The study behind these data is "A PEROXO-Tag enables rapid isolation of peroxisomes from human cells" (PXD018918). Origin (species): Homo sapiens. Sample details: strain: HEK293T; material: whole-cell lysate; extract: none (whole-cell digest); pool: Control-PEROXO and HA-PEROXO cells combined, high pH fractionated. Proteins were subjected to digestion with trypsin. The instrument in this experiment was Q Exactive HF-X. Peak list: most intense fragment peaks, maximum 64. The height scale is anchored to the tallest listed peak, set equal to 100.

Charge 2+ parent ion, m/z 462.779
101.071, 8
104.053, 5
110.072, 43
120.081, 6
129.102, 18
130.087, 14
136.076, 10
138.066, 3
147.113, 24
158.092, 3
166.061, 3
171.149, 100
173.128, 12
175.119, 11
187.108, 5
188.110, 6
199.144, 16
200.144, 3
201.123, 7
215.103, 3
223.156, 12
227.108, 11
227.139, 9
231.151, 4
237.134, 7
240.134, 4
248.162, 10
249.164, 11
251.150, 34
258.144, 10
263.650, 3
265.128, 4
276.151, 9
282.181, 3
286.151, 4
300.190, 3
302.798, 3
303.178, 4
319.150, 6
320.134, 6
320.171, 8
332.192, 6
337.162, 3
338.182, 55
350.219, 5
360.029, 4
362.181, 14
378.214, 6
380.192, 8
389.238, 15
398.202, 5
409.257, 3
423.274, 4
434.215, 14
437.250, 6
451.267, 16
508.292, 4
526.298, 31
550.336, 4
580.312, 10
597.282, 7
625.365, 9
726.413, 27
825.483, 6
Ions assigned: 147.113 = y1 +K; 276.151 = y2 +E; 389.238 = y3 +L; 526.298 = y4 +H; 263.650 = y4²⁺; 625.365 = y5 +V; 726.413 = y6 +T; 825.483 = y7 +V; 199.144 = b2 +VV; 300.190 = b3 +T; 129.102 = y1-H2O; 130.087 = y1-NH3; 258.144 = y2-H2O; 508.292 = y4-H2O; 282.181 = b3-H2O; 171.149 = a2; 173.128 = internal-VT-CO; 201.123 = internal-VT; 223.156 = internal-HL-CO; 237.134 = internal-VH; 251.150 = internal-HL; 320.171 = internal-TVH-H2O; 338.182 = internal-TVH; 350.219 = internal-VHL; 362.181 = internal-HLE-H2O; 380.192 = internal-HLE; 437.250 = internal-VTVH; 451.267 = internal-TVHL; 110.072 = imm. H
Match: VVTVHLEK, probability 99%
Modifications: none
Theoretical neutral mass: 923.5440 Da
Bond coverage: 7 of 7
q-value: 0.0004
Neutral mass: 923.543 Da